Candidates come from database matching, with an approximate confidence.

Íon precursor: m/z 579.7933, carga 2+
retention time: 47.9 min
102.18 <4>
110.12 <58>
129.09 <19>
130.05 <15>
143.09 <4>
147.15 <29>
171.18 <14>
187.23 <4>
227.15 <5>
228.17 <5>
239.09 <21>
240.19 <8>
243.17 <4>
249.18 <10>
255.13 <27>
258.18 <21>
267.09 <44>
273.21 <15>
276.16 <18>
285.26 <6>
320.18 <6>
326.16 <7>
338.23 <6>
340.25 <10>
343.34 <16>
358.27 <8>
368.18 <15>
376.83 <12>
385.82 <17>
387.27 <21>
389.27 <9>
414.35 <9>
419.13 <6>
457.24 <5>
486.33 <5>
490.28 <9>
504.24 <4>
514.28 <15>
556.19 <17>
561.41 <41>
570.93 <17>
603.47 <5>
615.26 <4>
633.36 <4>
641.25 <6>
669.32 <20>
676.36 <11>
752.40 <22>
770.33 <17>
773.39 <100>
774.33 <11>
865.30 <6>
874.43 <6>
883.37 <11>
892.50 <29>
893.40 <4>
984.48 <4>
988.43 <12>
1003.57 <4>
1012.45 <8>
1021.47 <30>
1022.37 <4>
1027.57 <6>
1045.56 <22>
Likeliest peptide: HEAW[+31.9898]ITLEK (prob. 0.90)
Molecular formula: C52H79N13O17; Error: +0.3 ppm; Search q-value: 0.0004; Order not shown by the fragments: none
Peak annotations:
102.18 <4> <?>
110.12 <58> <?>
129.09 <19> <y1-H2O>
130.05 <15> <?>
143.09 <4> <?>
147.15 <29> <y1>
171.18 <14> <?>
187.23 <4> <?>
227.15 <5> <?>
228.17 <5> <?>
239.09 <21> <a2>
240.19 <8> <?>
243.17 <4> <?>
249.18 <10> <b2-H2O>
255.13 <27> <?>
258.18 <21> <y2-H2O>
267.09 <44> <b2>
273.21 <15> <?>
276.16 <18> <y2>
285.26 <6> <?>
320.18 <6> <b3-H2O>
326.16 <7> <?>
338.23 <6> <b3>
340.25 <10> <?>
343.34 <16> <?>
358.27 <8> <?>
368.18 <15> <?>
376.83 <12> <?>
385.82 <17> <b6++>
387.27 <21> <?>
389.27 <9> <y3>
414.35 <9> <?>
419.13 <6> <?>
457.24 <5> <?>
486.33 <5> <?>
490.28 <9> <y4>
504.24 <4> <?>
514.28 <15> <?>
556.19 <17> <b4>
561.41 <41> <?>
570.93 <17> <precursor-H2O++>
603.47 <5> <y5>
615.26 <4> <?>
633.36 <4> <?>
641.25 <6> <a5>
669.32 <20> <b5>
676.36 <11> <?>
752.40 <22> <b6-H2O>
770.33 <17> <b6>
773.39 <100> <?>
774.33 <11> <?>
865.30 <6> <?>
874.43 <6> <y7-H2O>
883.37 <11> <b7>
892.50 <29> <y7>
893.40 <4> <y7 iso1>
984.48 <4> <a8>
988.43 <12> <?>
1003.57 <4> <y8-H2O>
1012.45 <8> <b8>
1021.47 <30> <y8>
1022.37 <4> <y8 iso1>
1027.57 <6> <?>
1045.56 <22> <?>

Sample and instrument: Biological source: Salmonella phage SPN3US. The protease here was trypsin. Instrument for these spectra: Orbitrap Fusion Lumos. Fragments were measured at unit resolution, so match them within 0.5 m/z.